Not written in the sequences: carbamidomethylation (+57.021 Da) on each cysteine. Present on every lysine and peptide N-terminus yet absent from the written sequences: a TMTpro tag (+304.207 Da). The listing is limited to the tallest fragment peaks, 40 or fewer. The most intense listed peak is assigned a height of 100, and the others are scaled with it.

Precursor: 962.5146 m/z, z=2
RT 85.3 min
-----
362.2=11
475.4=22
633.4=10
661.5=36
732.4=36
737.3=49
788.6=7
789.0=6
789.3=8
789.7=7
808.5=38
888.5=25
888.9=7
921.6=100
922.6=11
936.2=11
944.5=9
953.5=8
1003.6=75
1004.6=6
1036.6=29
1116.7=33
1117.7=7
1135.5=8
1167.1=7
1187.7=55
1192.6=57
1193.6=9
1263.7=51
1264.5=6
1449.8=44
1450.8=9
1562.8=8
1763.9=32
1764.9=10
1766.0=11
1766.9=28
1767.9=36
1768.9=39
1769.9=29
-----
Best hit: GLWAGVDIAPSYGTGR - 99%
Modifications: only the fixed ones; Precursor mass error: -1.5 ppm; Explained intensity: 75%; Bonds covered: 9 of 15; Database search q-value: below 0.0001; Precursor neutral mass: 1923.015 Da
Peaks accounted for: 362.2 [b1], 475.4 [b2], 633.4 [a3], 661.5 [b3], 732.4 [b4], 737.3 [y7], 789.3 [b5], 808.5 [y8], 888.5 [b6], 921.6 [y9], 922.6 [y9+i], 953.5 [precursor-H2O²⁺], 1003.6 [b7], 1004.6 [b7+i], 1036.6 [y10], 1116.7 [b8], 1135.5 [y11], 1187.7 [b9], 1192.6 [y12], 1193.6 [y12+i], 1263.7 [y13], 1264.5 [y13+i], 1449.8 [y14], 1450.8 [y14+i], 1562.8 [y15]

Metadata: The sample was prepared from Streptomyces formicae. Sample conditions: material: whole-cell biomass; medium: SFM agar; time: 5 days growth. Protease: trypsin. Instrument: Orbitrap Eclipse, CID. Fragment masses are of low resolution, good to about 0.5 m/z.